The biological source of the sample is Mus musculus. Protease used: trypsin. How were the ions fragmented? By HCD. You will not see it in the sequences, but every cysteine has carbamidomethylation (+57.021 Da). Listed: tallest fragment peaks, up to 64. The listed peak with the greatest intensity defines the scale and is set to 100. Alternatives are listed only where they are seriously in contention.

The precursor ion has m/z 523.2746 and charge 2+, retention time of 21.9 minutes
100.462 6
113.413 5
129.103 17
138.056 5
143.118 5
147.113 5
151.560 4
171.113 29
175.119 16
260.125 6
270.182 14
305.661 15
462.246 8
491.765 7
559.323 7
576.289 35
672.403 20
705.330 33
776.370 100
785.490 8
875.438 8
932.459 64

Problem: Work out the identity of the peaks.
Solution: 776.370: y6 | 932.459: y8 | 576.289: y4 | 705.330: y5 | 171.113: b2 | 175.119: y1 | 270.182: b3 | 462.246: y3 | 875.438: y7 | 143.118: a2

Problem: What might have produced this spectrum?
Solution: LGVAENWTR (confidence 0.99)

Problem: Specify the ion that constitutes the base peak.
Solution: Peak at m/z 776.370, assigned y6: the last 6 residues (AENWTR), charge 1+.

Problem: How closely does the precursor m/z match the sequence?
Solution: Calculated m/z: 523.2749; error: -0.6 ppm.

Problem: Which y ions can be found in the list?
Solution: y1, y3, y4, y5, y6, y7 and y8.